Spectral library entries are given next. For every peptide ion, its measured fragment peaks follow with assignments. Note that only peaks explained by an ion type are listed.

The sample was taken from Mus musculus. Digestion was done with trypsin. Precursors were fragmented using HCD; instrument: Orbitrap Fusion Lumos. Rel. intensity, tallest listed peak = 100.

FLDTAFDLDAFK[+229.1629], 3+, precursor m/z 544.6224
120.081;68 = imm. F / 173.092;3 = internal TA
191.118;8 = internal AF-CO / 199.071;7 = internal DT-H2O
201.123;10 = internal LD-CO / 217.082;5 = internal DT
219.113;4 = internal AF / 229.118;8 = internal LD
230.170;15 = cleaved tag / 233.165;19 = a2
235.108;2 = internal FD-CO / 261.160;8 = b2
262.176;3 = y2^2+ / 263.103;7 = internal FD
270.109;14 = internal DTA-H2O / 288.119;6 = internal DTA
312.155;4 = internal LDT-H2O / 320.161;3 = internal TAF
330.166;2 = internal LDT / 334.140;6 = internal AFD
344.145;3 = internal DLD / 359.249;2 = y1-NH3
376.187;12 = b3 / 376.276;100 = y1
401.203;2 = internal LDTA / 435.188;7 = internal DTAF
459.224;4 = b4-H2O / 477.234;4 = b4
491.214;3 = internal FDLD / 520.277;3 = a5
523.344;67 = y2 / 530.261;5 = b5-H2O
548.272;8 = b5 / 594.381;33 = y3
677.329;2 = b6-H2O / 691.398;3 = y4-H2O
709.408;23 = y4 / 792.356;2 = b7-H2O
810.366;5 = b7 / 822.492;3 = y5
937.518;3 = y6
P(correct): 0.99